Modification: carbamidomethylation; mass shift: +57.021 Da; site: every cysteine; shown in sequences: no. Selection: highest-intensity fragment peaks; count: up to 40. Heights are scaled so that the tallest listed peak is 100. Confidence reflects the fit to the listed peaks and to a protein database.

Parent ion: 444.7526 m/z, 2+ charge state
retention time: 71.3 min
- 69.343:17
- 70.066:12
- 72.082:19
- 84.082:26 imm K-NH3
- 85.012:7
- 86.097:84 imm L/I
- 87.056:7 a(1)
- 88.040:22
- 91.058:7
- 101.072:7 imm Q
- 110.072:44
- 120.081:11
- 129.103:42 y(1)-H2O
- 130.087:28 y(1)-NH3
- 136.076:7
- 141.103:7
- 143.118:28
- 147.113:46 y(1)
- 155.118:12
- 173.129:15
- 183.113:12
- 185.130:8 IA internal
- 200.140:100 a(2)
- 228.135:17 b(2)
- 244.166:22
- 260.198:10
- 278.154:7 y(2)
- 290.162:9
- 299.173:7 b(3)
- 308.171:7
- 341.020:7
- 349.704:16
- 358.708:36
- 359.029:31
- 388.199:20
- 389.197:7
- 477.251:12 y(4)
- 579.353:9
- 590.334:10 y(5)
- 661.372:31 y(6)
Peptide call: NIALAQMK [0.99]
Modified residues: none; Elemental formula: C38H69N11O11S; Mass error: +0.9 ppm; Bond coverage: 5 of 7; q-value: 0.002; Protein: Leucine-rich PPR motif-containing protein, mitochondrial (Lrpprc, Q6PB66); Residues: 1180-1187; Order taken from the database: N1-I2, A5-Q6

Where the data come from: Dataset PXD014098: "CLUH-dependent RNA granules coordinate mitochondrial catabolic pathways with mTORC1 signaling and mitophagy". The biological source of the sample is Mus musculus. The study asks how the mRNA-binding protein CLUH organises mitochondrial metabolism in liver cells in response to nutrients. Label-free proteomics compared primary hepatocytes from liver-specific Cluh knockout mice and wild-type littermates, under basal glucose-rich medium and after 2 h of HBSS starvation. The sample: material: primary hepatocytes; genotype: liver-specific Cluh knockout. Protease used: trypsin. The peptide ions were fragmented by HCD; the mass spectrometer was Q Exactive.